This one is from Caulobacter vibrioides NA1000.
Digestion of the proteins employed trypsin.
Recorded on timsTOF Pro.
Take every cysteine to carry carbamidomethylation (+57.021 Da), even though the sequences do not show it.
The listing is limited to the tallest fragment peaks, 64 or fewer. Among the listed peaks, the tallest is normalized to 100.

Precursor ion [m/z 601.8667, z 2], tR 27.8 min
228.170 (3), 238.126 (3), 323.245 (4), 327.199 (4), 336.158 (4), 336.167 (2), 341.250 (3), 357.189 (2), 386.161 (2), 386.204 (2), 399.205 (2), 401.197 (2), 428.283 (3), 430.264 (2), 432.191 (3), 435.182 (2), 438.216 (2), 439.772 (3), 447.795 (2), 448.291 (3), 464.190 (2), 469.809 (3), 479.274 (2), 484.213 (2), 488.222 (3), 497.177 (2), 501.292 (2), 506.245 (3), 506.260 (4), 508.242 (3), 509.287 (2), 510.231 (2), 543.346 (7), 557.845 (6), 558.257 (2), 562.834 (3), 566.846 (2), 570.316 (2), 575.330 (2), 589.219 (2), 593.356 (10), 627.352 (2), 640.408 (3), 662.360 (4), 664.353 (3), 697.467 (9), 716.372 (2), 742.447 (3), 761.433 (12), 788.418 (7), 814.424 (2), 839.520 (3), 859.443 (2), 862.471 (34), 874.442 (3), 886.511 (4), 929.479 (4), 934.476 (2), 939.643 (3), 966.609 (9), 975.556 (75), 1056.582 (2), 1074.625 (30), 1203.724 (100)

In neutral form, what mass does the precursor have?
First m/z − 1.00728, then × 2: 1201.719 Da.

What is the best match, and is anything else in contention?
* KVITVRPTAFA (near certain)

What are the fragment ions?
506.260	y(5)
662.360	y(6)
761.433	y(7)
862.471	y(8)
975.556	y(9)
1074.625	y(10)
228.170	b(2)
341.250	b(3)
697.467	b(6)
448.291	b(8)²⁺
966.609	b(9)
479.274	y(9)-H2O²⁺
323.245	b(3)-H2O
439.772	b(8)-NH3²⁺
593.356	precursor-NH3²⁺

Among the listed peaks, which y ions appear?
y5, y6, y7, y8, y9 and y10.

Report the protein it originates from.
Electron transfer flavoprotein subunit alpha (CCNA_00763, A0A0H3C7R1), residues 143 to 153.

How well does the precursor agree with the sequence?
Expected m/z 601.8664; deviation +0.5 ppm.